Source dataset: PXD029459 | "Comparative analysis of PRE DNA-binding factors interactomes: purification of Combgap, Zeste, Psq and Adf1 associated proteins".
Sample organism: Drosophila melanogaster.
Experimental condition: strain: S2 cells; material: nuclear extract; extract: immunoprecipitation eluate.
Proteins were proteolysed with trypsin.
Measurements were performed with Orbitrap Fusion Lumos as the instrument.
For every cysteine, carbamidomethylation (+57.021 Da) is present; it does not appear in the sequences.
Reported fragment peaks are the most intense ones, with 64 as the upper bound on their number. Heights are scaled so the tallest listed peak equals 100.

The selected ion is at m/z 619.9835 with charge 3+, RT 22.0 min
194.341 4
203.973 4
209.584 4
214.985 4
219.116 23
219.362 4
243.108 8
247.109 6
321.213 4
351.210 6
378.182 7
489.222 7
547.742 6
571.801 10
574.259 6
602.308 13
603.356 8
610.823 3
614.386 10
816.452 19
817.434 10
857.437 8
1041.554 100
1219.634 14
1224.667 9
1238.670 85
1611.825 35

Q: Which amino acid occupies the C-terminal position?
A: K (lysine).

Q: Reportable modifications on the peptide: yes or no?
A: Yes, the peptide is modified: oxidation on M1.

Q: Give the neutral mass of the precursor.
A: With 1.00728 as the proton mass, (m/z − 1.00728) × 3 = 1856.929 Da.

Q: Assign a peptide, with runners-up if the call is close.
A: M[Oxidation]VNQLNTPQDSPELKK
Assignment confidence: very high, 99%

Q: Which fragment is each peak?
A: 219.116 is a2; 243.108 is int. NQ; 247.109 is b2; 351.210 is y6^2+; 489.222 is b4; 571.801 is y10^2+; 602.308 is b5; 614.386 is y5; 816.452 is y7; 1041.554 is y9; 1611.825 is y14

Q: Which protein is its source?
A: LD23667p (Syx7, Q7K0X9), residues 47 to 62.

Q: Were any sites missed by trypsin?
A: Yes, 1: after K15.